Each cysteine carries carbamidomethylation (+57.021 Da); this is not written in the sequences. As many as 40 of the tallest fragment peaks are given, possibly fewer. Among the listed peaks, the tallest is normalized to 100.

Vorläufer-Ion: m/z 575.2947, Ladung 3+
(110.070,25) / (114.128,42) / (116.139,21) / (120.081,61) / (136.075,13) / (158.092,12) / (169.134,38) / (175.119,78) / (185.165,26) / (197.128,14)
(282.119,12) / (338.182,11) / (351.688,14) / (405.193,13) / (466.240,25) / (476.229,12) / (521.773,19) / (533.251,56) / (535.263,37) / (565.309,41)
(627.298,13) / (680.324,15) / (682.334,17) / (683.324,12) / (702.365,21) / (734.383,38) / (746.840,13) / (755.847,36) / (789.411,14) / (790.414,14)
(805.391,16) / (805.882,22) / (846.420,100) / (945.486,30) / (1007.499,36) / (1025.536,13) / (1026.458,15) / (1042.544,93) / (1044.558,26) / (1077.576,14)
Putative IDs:
  [Dimethyl:2H(4)]-TASDAGFPVGSHVQYR, very likely
Mods: a deuterated dimethyl label on the N-terminus
Calculated mass: 1722.8627 Da
Share of listed intensity explained: 58%
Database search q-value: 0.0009
Protein match: Seizure 6-like protein 2 (Sez6l2, Q4V9Z5)
Location: 717-732
Order not fixed by the main ion series: T1-G6, G10-S11
Explained peaks: 110.070 imm. H, 120.081 imm. F, 136.075 imm. Y, 158.092 y1-NH3, 169.134 int PV-CO, 175.119 y1, 197.128 int PV, 282.119 int GSH, 338.182 y2, 351.688 y5 2+, 466.240 y3, 521.773 y9 2+, 535.263 b6, 565.309 y4, 682.334 b7, 702.365 y5, 846.420 y7, 945.486 y8, 1042.544 y9

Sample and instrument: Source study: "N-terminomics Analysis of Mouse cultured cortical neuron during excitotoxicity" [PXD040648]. Sample organism: Mus musculus. Recorded for this sample: strain: C57BL/6; material: primary cortical neurons (embryonic, 7 days in vitro); medium: neurobasal medium with B27; extract: N-terminal peptide enrichment (TAILS); fraction: fraction 2. Protease used: trypsin. Fragmentation was carried out by HCD, with LTQ Orbitrap as the instrument.